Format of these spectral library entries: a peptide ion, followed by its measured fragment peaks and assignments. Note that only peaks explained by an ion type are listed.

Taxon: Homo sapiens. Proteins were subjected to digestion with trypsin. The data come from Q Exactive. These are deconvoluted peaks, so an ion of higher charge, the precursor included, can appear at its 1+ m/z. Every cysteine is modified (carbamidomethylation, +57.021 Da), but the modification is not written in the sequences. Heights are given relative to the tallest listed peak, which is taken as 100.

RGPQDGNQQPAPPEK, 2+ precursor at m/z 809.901
1) 101.071 1% [imm. Q]
2) 129.102 4% [y1-H2O]
3) 130.086 1% [y1-NH3]
4) 147.113 4% [y1]
5) 195.113 3% [internal-PP]
6) 227.102 3% [internal-PE]
7) 258.145 1% [y2-H2O]
8) 324.155 6% [internal-PPE]
9) 355.197 1% [y3-H2O]
10) 373.208 14% [y3]
11) 439.244 3% [b4]
12) 452.248 8% [y4-H2O]
13) 470.260 90% [y4]
14) 537.242 3% [b5-NH3]
15) 541.299 1% [y5]
16) 554.267 21% [b5]
17) 638.349 8% [y6]
18) 725.328 2% [b7]
19) 801.386 8% [p-NH3^2]
20) 853.390 11% [b8]
21) 964.422 2% [b9-NH3]
22) 981.445 35% [b9]
23) 1065.526 5% [y10]
24) 1078.496 2% [b10]
25) 1121.542 42% [a11]
26) 1132.503 4% [b11-NH3]
27) 1149.537 75% [b11]
28) 1618.786 100% [p]
Estimated confidence: very high

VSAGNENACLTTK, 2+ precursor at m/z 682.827
1) 101.071 7% [internal-AG-CO]
2) 129.065 5% [internal-AG]
3) 129.102 66% [y1-H2O]
4) 130.086 12% [y1-NH3]
5) 131.081 22% [internal-SA-CO]
6) 147.112 33% [y1]
7) 159.076 27% [internal-SA]
8) 159.112 29% [a2]
9) 169.097 66% [b2-H2O]
10) 172.070 10% [internal-GN]
11) 187.107 42% [b2]
12) 216.098 7% [internal-SAG]
13) 230.149 6% [a3]
14) 240.133 28% [b3-H2O]
15) 243.107 7% [internal-AGN]
16) 244.091 10% [internal-NE]
17) 248.160 46% [y2]
18) 330.140 6% [internal-SAGN]
19) 349.206 57% [y3]
20) 412.182 6% [b5-NH3]
21) 462.291 26% [y4]
22) 622.326 100% [y5]
23) 674.317 6% [p-NH3^2]
24) 693.359 55% [y6]
25) 807.398 78% [y7]
26) 919.411 7% [y8-NH3]
27) 936.442 46% [y8]
28) 1050.482 16% [y9]
29) 1090.482 6% [y10-NH3]
30) 1107.504 78% [y10]
31) 1178.538 38% [y11]
32) 1265.581 7% [y12]
Estimated confidence: very high